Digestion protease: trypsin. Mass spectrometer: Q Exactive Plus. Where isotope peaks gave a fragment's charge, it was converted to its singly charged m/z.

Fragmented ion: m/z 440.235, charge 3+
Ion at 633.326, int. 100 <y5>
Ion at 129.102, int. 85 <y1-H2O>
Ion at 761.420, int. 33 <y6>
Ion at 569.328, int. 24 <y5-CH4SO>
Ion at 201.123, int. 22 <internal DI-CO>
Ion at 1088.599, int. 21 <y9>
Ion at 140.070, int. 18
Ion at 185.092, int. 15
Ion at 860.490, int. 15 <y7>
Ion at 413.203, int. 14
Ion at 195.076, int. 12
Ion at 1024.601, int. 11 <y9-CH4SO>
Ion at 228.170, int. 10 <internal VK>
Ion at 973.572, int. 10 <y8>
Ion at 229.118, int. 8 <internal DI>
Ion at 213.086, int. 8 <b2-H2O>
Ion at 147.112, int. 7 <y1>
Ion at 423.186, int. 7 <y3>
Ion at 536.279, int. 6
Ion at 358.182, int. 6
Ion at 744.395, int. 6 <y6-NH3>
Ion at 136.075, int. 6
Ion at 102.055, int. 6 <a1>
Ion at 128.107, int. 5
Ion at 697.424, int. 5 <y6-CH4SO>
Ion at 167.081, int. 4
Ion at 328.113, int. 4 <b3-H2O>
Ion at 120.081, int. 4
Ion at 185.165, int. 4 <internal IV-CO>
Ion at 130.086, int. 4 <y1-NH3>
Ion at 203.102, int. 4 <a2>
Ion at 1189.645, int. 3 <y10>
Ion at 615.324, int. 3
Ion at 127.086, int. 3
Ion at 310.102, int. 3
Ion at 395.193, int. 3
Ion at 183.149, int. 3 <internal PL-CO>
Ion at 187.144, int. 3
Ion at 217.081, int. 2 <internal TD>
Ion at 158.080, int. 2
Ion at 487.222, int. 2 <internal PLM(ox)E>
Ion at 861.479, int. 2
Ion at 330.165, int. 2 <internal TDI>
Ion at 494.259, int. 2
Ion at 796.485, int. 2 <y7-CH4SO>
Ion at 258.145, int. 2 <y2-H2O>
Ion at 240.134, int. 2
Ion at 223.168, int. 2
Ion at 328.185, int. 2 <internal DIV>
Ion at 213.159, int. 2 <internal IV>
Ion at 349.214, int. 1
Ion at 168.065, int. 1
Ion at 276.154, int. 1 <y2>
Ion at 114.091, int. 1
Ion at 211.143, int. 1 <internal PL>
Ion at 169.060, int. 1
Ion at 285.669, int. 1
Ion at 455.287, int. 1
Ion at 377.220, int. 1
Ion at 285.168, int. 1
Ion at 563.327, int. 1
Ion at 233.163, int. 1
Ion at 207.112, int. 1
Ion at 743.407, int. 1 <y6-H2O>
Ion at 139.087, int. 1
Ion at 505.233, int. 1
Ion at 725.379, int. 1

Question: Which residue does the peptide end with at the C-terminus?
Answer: Lysine, symbol K.

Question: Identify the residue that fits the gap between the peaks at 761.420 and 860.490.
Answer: The spacing of 99.070 matches valine (V), whose residue mass is 99.068.

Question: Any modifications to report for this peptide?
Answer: Yes. Modification list: oxidation on M9.

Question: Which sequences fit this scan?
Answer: ETDIVKPLM(ox)EK, 99%

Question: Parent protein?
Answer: Periplasmic chaperone for outer membrane proteins Skp (SAMN05444388_101224, A0A1M5G2K7), residues 116 to 126 (shared; other genes: 1).

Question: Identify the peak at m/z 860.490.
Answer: mz=860.490; ion=y7; description=the last 7 residues (VKPLMEK), charge 1+

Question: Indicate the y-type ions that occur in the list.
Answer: y1, y2, y3, y5, y6, y7, y8, y9 and y10.

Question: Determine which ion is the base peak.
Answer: m/z 633.326 is due to y5, that is, the last 5 residues (PLMEK), charge 1+.